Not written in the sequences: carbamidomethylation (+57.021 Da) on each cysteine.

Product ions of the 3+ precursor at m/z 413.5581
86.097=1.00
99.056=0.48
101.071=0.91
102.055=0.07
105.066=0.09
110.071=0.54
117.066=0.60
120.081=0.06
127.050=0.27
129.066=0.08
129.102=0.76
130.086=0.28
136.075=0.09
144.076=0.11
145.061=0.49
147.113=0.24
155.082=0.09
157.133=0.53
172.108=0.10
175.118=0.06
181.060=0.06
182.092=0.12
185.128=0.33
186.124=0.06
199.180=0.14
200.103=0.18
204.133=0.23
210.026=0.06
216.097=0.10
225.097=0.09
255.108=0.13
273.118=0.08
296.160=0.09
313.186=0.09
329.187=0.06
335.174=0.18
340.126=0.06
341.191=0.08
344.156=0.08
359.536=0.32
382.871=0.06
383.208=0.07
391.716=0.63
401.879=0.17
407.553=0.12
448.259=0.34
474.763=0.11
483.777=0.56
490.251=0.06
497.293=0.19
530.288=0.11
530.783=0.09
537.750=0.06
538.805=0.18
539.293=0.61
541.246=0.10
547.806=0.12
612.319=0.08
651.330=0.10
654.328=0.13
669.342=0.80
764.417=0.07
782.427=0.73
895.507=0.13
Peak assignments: 147.113 y1 | 204.133 y2 | 341.191 y3 | 497.293 y4 | 612.319 y5 | 669.342 y6 | 335.174 y6 2+ | 782.427 y7 | 391.716 y7 2+ | 895.507 y8 | 448.259 y8 2+ | 483.777 y9 2+ | 547.806 y10 2+ | 145.061 b2 | 273.118 b3 | 344.156 b4 | 129.102 y1-H2O | 130.086 y1-NH3 | 186.124 y2-H2O | 651.330 y6-H2O | 764.417 y7-H2O | 383.208 y7-NH3 2+ | 538.805 y10-H2O 2+ | 539.293 y10-NH3 2+ | 127.050 b2-H2O | 255.108 b3-H2O | 117.066 a2 | 407.553 parent-H2O 3+ | 157.133 internal AI-CO | 172.108 internal QA-CO | 185.128 internal AI | 200.103 internal QA | 216.097 internal SQ | 313.186 internal QAI | 86.097 immonium L/I | 101.071 immonium Q | 110.071 immonium H
Putative IDs:
1. GSQAILGDRHGK 0.99
Formula: C51H87N19O17
Theoretical neutral mass: 1237.6527 Da
Intensity explained: 80%
Bond coverage: 10 of 11
Measured neutral mass: 1237.652 Da
Order not shown by the fragments: G1-S2

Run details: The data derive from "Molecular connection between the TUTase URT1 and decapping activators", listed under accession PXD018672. Biological source: Arabidopsis thaliana. Digestion: trypsin.